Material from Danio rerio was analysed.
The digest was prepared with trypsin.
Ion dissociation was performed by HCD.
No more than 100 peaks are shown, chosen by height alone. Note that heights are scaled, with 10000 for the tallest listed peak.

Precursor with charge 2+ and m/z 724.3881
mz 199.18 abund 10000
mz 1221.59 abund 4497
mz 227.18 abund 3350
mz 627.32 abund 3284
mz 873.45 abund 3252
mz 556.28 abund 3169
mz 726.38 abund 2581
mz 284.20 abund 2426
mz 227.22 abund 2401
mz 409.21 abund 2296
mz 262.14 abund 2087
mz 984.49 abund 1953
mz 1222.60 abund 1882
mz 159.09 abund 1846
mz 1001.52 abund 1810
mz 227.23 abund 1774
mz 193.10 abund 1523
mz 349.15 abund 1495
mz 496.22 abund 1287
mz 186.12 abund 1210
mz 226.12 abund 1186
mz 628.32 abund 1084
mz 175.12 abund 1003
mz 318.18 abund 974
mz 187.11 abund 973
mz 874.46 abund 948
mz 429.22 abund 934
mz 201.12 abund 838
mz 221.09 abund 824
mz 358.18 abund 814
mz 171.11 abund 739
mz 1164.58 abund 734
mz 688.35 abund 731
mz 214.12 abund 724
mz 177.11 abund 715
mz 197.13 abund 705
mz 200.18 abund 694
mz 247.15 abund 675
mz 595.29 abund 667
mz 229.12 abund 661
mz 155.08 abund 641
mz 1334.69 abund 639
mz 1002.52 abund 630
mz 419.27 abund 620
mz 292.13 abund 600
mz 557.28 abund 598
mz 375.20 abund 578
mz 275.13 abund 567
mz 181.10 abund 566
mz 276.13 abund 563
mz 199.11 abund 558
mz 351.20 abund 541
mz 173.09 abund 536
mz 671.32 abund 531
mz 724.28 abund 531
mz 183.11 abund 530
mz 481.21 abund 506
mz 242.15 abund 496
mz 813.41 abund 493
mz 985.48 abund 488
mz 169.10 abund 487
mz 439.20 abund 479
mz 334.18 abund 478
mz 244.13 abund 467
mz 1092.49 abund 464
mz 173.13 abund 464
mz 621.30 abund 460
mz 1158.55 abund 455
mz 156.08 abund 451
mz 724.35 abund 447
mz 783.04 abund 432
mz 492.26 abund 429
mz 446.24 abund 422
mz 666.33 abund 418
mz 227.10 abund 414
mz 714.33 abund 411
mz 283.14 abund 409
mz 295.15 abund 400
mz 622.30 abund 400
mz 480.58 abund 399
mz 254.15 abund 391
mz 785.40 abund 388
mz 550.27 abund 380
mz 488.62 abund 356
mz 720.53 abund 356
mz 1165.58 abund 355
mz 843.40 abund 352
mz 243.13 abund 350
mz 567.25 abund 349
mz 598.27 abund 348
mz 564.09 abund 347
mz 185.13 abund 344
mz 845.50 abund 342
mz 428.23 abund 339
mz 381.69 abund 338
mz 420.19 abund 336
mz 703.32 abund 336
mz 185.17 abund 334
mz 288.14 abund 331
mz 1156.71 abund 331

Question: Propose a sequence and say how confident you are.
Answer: {"LLGYQFVAFFDK": 0.99}

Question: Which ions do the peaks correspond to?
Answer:
y2+ +DK	262.14
y3+ +F	409.21
y4+ +F	556.28
y5+ +A	627.32
y6+ +V	726.38
y7+ +F	873.45
y8+ +Q	1001.52
y9+ +Y	1164.58
y10+ +G	1221.59
y11+ +L	1334.69
b2+ +LL	227.18
b3+ +G	284.20
y2-H2O+	244.13
y8-NH3+	984.49
y8-H2O++	492.26
a2+	199.18
internal-LG	171.11
internal-GY-CO	193.10
internal-GY	221.09
internal-FV	247.15
internal-QF	276.13
internal-YQ	292.13
internal-FF	295.15
internal-FVA	318.18
internal-LGY	334.18
internal-GYQ	349.15
internal-QFV	375.20
internal-YQF	439.20
internal-QFVA	446.24
internal-AFFD	481.21
internal-GYQF	496.22
a2+ isotope	200.18
y4+ isotope	557.28
y5+ isotope	628.32
y7+ isotope	874.46
y8-NH3+ isotope	985.48
y8+ isotope	1002.52
y9+ isotope	1165.58
y10+ isotope	1222.60

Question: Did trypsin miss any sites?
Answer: No, none.

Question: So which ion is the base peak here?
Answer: m/z 199.18 = a2+; the first 2 residues (LL), charge 1+, minus CO.

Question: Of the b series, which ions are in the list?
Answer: b2 and b3.

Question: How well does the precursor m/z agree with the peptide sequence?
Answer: With a calculated m/z of 724.3846, the error comes to +4.8 ppm.